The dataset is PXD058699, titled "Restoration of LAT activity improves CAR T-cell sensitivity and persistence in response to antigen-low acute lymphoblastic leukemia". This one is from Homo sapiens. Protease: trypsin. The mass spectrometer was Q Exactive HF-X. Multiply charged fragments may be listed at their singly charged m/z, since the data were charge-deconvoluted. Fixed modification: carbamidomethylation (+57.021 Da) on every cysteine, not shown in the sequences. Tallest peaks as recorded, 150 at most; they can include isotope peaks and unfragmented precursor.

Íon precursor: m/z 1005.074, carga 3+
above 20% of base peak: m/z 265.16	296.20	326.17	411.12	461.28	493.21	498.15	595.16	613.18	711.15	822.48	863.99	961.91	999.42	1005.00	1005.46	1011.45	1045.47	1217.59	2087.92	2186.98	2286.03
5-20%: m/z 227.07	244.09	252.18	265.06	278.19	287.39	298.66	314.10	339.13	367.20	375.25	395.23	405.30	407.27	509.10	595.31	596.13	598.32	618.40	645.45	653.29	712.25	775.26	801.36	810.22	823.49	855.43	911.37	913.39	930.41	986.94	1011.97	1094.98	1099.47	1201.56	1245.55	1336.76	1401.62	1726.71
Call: QDSDS(+79.97)DVVDIEEAEHDFM(+15.99)GEAHPVVF, 60%; alternatively QDS(+79.97)DSDVVDIEEAEHDFM(+15.99)GEAHPVVF, 25%
Taxon: Homo sapiens
Peak assignments, taking the likeliest candidate: 227.07 (b2-NH3), 244.09 (b2), 265.16 (y2), 296.20 (int(PVV)), 314.10 (b3-NH3), 461.28 (y4), 596.13 (b5-NH3), 598.32 (y5), 711.15 (b6-NH3), 801.36 (y14 2+), 810.22 (b7-NH3), 855.43 (y8), 930.41 (y16 2+), 986.94 (y17 2+), 1401.62 (y12), 2087.92 (y18), 2186.98 (y19), 2286.03 (y20)